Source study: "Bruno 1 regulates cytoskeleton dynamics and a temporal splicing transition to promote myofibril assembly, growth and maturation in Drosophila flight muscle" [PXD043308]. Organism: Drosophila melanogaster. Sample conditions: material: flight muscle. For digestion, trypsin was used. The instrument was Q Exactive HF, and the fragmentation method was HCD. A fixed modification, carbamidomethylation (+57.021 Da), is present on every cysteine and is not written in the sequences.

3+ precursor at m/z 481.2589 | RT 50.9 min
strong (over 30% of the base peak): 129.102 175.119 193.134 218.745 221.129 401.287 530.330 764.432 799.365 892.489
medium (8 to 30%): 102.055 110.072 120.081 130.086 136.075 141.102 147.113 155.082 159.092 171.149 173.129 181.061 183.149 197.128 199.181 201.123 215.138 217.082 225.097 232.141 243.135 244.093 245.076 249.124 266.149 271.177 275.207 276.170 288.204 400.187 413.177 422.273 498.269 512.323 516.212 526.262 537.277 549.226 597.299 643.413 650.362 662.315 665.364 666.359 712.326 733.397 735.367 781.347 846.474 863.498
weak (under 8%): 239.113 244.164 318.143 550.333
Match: STSHIADSIELLR, 0.99
Modifications: none
Chemical formula: C61H104N18O22
Monoisotopic mass: 1440.7573 Da
Matched intensity: 33%
Backbone bonds with an ion: 9 of 12
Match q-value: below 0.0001
Order not fixed by the main ion series: S1-H4
Fragment ions: 102.055 = immonium E | 110.072 = immonium H | 175.119 = y1 | 271.177 = y2-NH3 | 288.204 = y2 | 400.187 = b8++ | 401.287 = y3 | 413.177 = b4 | 498.269 = a5 | 512.323 = y4-H2O | 526.262 = b5 | 530.330 = y4 | 597.299 = b6 | 643.413 = y5 | 712.326 = b7 | 781.347 = b8-H2O | 799.365 = b8